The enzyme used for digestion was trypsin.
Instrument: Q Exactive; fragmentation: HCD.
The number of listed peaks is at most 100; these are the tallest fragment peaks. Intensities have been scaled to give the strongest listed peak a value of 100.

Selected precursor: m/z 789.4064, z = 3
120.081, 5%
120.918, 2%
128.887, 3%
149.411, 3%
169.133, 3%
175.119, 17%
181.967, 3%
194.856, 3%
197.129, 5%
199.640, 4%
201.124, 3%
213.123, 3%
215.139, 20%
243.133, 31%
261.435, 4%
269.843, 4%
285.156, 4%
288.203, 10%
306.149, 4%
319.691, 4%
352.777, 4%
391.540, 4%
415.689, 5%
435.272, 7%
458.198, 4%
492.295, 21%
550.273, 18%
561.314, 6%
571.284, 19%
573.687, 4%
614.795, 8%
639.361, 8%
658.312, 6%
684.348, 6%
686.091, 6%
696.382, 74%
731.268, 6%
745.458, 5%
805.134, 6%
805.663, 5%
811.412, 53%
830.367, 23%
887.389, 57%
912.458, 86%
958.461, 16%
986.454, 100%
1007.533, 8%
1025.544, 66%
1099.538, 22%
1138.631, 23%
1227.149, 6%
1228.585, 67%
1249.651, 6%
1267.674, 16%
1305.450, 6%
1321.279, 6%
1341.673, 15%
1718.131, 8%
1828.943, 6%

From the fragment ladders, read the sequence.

From precursor m/z 789.4064 and charge 3+, the neutral mass comes to 2365.197 Da.

Here is the y series, read from the C-terminus and starting from water plus a proton (19.018):
y1 175.119: +156.101 = R
y2 288.203: +113.084 = L/I
y3 435.272: +147.069 = F
y4 492.295: +57.023 = G
y5 639.361: +147.066 = F
y6 696.382: +57.021 = G
y7 811.412: +115.030 = D
y8 912.458: +101.046 = T
y9 1025.544: +113.086 = L/I
y10 1138.631: +113.087 = L/I
y11 1267.674: +129.043 = E
The whole peptide (MH+) lies 1098.53 above the last y ion, matching a gap that this step does not resolve

b series | from N-terminus | start H+ (1.007):
b? 458.198: +457.191 = a gap that this step does not resolve
b? 571.284: +113.086 = L/I
b? 658.312: +87.028 = S
b? 830.367: +172.055 = a gap that may be D + G (this step gives no order)
b? 887.389: +57.022 = G
b? 986.454: +99.065 = V
b? 1099.538: +113.084 = L/I
b? 1228.585: +129.047 = E
b? 1341.673: +113.088 = L/I

These singly charged ions give only part of the sequence: <gap 457.191>LS<gap 172.055>GVLELLTDGFGFLR. Any L could be I.

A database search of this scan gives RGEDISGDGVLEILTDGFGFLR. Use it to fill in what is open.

Gap 457.191 -> RGED (457.192)
Gap 172.055 -> GD (172.048)
Whole peptide: calculated 2365.191 Da, measured 2365.197.

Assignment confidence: 99%
Annotated peaks: 120.081 immonium F, 175.119 y1, 197.129 int. LT-H2O, 201.124 int. IS, 215.139 int. LT, 243.133 int. LE, 288.203 y2, 415.689 b8++, 435.272 y3, 458.198 b4, 492.295 y4, 550.273 b11++, 571.284 b5, 614.795 b12++, 639.361 y5, 658.312 b6, 696.382 y6, 811.412 y7, 830.367 b8, 887.389 b9, 912.458 y8, 958.461 a10, 986.454 b10, 1007.533 y9-H2O, 1025.544 y9, 1099.538 b11, 1138.631 y10, 1228.585 b12, 1249.651 y11-H2O, 1267.674 y11, 1341.673 b13